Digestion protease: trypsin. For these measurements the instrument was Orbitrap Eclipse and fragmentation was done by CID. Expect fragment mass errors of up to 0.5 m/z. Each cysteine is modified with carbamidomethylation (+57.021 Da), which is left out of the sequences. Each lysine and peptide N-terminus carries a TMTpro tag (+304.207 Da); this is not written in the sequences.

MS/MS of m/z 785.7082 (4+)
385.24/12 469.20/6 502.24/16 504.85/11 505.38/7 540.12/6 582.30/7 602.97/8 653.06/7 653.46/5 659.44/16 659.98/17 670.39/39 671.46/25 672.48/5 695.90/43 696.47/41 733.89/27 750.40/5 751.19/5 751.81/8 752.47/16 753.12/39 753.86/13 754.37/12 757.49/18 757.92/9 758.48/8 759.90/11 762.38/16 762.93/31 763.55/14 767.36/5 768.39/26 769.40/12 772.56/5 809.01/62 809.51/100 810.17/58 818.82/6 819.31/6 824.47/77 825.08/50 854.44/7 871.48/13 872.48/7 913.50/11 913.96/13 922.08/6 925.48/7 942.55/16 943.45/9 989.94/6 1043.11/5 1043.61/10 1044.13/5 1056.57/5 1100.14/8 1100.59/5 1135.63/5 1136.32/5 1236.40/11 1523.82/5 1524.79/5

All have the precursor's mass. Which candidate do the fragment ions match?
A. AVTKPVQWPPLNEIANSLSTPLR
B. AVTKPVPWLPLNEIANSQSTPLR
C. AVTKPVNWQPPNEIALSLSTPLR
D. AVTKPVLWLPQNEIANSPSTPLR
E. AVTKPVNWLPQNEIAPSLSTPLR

D, namely AVTKPVLWLPQNEIANSPSTPLR. Matched b and y ions: 8 for A, 4 for B, 9 for C, 17 for D and 12 for E.

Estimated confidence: 99%
Ion assignments: y3 (385.24), y6 (670.39), y7 (757.49), y8 (871.48), y9 (942.55), y14 (1523.82), y14 2+ (762.38), y15 2+ (818.82), b4 2+ (504.85), b6 2+ (602.97), b7 2+ (659.44), b8 2+ (752.47), b9 2+ (809.51), b13 2+ (1043.61), y6-NH3 (653.46), y8-NH3 (854.44), y9-NH3 (925.48), y14-NH3 2+ or y14-H2O 2+ (753.86), y8 isotope (872.48), y9 isotope (943.45), y14 isotope (1524.79)